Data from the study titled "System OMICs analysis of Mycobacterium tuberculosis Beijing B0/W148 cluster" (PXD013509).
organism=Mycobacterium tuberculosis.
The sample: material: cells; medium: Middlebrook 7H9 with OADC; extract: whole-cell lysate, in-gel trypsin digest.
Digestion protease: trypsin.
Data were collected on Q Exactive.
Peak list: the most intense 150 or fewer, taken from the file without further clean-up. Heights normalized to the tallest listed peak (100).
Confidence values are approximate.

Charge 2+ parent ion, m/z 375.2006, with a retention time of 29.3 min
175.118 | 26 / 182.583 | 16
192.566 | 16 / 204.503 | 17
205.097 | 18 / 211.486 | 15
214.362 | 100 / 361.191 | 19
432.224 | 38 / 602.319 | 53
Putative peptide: FGLAGER (prob. 99%)
Modifications: none
Elemental formula: C33H52N10O10
Precursor mass error: -0.2 ppm
Backbone bonds with an ion: 4 of 6
Peak assignments: 175.118 y1, 205.097 b2, 432.224 y4, 602.319 y6